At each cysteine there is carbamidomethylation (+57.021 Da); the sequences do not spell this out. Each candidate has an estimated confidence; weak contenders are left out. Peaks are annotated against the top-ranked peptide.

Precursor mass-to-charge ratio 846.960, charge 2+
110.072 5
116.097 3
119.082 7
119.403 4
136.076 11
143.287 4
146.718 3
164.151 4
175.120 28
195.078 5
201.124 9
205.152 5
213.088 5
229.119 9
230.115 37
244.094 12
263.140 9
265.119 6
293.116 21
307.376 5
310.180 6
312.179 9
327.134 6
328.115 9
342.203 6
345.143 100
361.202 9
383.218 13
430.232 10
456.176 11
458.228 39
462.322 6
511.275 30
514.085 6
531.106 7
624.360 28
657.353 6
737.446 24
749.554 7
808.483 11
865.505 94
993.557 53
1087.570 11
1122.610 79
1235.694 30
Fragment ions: 175.120 [y(1)+], 312.179 [y(2)+], 383.218 [y(3)+], 511.275 [y(4)+], 624.360 [y(5)+], 737.446 [y(6)+], 808.483 [y(7)+], 865.505 [y(8)+], 993.557 [y(9)+], 1122.610 [y(10)+], 1235.694 [y(11)+], 230.115 [b(2)+], 345.143 [b(3)+], 458.228 [b(4)+], 213.088 [b(2)-NH3+], 327.134 [b(3)-H2O+], 328.115 [b(3)-NH3+], 430.232 [a(4)+], 201.124 [int DL-CO], 229.119 [int DL], 244.094 [int QD], 342.203 [int DLI], 110.072 [imm. H]
Leading candidate: TQDLIEQGALLQAHR, 99%
PTMs: none | Formula: C72H121N23O24 | Explained intensity: 81% | Backbone bonds with an ion: 13 of 14 | Source protein: Exocyst complex component 3 (EXOC3, O60645) | Organism: Homo sapiens

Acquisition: Derived from Homo sapiens. Fragmentation = HCD.